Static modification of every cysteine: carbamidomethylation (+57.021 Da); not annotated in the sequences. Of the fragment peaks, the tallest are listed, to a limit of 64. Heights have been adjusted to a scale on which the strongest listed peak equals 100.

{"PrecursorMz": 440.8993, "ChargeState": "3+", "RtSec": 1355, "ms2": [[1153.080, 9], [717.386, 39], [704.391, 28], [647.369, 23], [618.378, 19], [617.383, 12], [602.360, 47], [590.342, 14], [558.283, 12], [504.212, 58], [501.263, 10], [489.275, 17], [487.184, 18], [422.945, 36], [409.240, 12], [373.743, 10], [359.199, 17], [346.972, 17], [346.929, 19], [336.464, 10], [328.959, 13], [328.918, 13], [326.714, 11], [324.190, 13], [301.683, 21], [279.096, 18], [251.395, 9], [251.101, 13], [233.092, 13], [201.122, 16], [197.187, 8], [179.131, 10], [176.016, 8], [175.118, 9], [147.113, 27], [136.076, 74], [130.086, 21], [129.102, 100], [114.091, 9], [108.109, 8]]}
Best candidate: KMEDLGGSEKVK
Posterior probability: 0.90
Bonds covered: 5 of 11
Protein match: ABC efflux transporter ATP-binding protein (BATR1942_04980, A0ABN3Z7D6)
Position in protein: 152-163
Measured neutral mass: 1319.676 Da
Residues whose order the peaks leave open: K1-D4, S8-V11
Assigned peaks: 129.102 y1-H2O, 130.086 y1-NH3, 147.113 y1, 179.131 y3-NH3^2, 324.190 y6^2, 409.240 y8^2, 487.184 b4-NH3, 504.212 b4, 590.342 y5, 647.369 y6, 704.391 y7

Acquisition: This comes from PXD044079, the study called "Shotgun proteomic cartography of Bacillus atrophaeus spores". Sample organism: Bacillus atrophaeus ATCC 9372. Conditions of this sample: strain: ATCC 9372; material: spores; extract: SDS-PAGE single band, trypsin digest. Protease used: trypsin. Mass spectrometer: Q Exactive HF.